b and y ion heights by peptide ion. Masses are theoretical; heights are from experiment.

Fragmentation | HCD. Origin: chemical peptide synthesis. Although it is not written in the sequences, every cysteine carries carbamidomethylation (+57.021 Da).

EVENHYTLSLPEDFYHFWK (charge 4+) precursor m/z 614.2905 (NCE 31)
147.113 7 (y1)
229.118 2 (b2)
309.163 1 (y4²⁺)
333.192 11 (y2)
390.695 1 (y5²⁺)
423.529 24 (y9³⁺)
464.229 2 (y6²⁺)
480.261 10 (y3)
521.743 4 (y7²⁺)
586.264 5 (y8²⁺)
609.263 3 (b5)
617.319 10 (y4)
634.790 100 (y9²⁺)
661.653 1 (y15³⁺)
691.332 4 (y10²⁺)
734.848 1 (y11²⁺)
742.681 1 (y17³⁺)
772.326 2 (b6)
780.383 6 (y5)
873.374 2 (b7)
923.446 1 (y14²⁺)
927.451 6 (y6)
986.458 1 (b8)
1042.478 15 (y7)
1073.490 1 (b9)
1154.521 1 (b18²⁺)
1171.521 9 (y8)
1186.574 1 (b10)
1268.573 12 (y9)

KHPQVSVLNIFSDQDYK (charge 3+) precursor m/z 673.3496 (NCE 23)
147.113 4 (y1)
266.161 7 (b2)
310.176 8 (y2)
339.190 2 (b6²⁺)
388.724 7 (b7²⁺)
425.203 2 (y3)
445.266 20 (b8²⁺)
451.698 13 (y7²⁺)
502.288 62 (b9²⁺)
508.240 4 (y8²⁺)
553.262 3 (y4)
558.830 69 (b10²⁺)
590.341 4 (b5)
621.804 2 (y10²⁺)
632.364 23 (b11²⁺)
668.289 9 (y5)
675.880 6 (b12²⁺)
677.373 3 (b6)
733.394 4 (b13²⁺)
755.321 53 (y6)
776.441 14 (b7)
797.423 2 (b14²⁺)
854.936 7 (b15²⁺)
876.944 9 (y15²⁺)
889.525 15 (b8)
902.389 100 (y7)
936.468 3 (b16²⁺)
1003.568 26 (b9)
1015.473 16 (y8)
1116.652 9 (b10)
1129.516 19 (y9)
1242.600 3 (y10)

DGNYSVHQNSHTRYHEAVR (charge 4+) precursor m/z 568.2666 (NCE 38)
173.056 20 (b2)
175.119 31 (y1)
287.099 9 (b3)
345.224 14 (y3)
390.204 4 (y9³⁺)
419.215 4 (y10³⁺)
465.749 4 (y7²⁺)
474.267 6 (y4)
516.273 16 (y8²⁺)
545.601 81 (y13³⁺)
578.624 10 (y14³⁺)
584.802 18 (y9²⁺)
607.635 15 (y15³⁺)
611.326 6 (y5)
628.318 24 (y10²⁺)
661.989 10 (y16³⁺)
685.340 61 (y11²⁺)
749.369 100 (y12²⁺)
774.389 10 (y6)
817.898 75 (y13²⁺)
867.433 18 (y14²⁺)
910.949 18 (y15²⁺)

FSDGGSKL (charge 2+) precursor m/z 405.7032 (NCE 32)
132.102 10 (y1)
231.140 1 (y5²⁺)
235.108 29 (b2)
260.197 63 (y2)
332.169 1 (y7²⁺)
347.229 21 (y3)
350.135 2 (b3)
404.250 16 (y4)
461.272 81 (y5)
576.299 70 (y6)
663.331 100 (y7)
679.305 1 (b7)

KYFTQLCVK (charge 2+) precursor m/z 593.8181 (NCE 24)
147.113 17 (y1)
246.181 10 (y2)
292.166 29 (b2)
391.216 1 (b6²⁺)
406.212 14 (y3)
439.234 11 (b3)
448.239 1 (y7²⁺)
471.231 3 (b7²⁺)
519.296 13 (y4)
520.765 3 (b8²⁺)
529.771 5 (y8²⁺)
540.282 3 (b4)
647.354 12 (y5)
668.340 5 (b5)
748.402 35 (y6)
781.424 7 (b6)
895.471 97 (y7)
941.455 9 (b7)
1040.523 17 (b8)
1058.534 100 (y8)

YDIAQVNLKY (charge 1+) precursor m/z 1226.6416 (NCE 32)
279.098 54 (b2)
310.176 53 (y2)
392.182 100 (b3)
423.260 10 (y3)
463.219 69 (b4)
537.303 44 (y4)
591.277 69 (b5)
636.372 26 (y5)
690.346 41 (b6)
764.430 11 (y6)
804.389 20 (b7)
835.467 10 (y7)
917.473 20 (b8)
1045.568 2 (b9)
1063.578 7 (y9)

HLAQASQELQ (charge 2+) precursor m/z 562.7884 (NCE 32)
147.076 100 (y1)
251.150 16 (b2)
260.160 33 (y2)
261.145 4 (b5²⁺)
304.661 5 (b6²⁺)
322.187 7 (b3)
368.690 3 (b7²⁺)
389.203 1 (y3)
433.212 18 (b8²⁺)
450.246 18 (b4)
517.262 1 (y4)
521.283 31 (b5)
604.294 1 (y5)
608.315 17 (b6)
675.331 1 (y6)
736.374 26 (b7)
865.416 93 (b8)
978.500 28 (b9)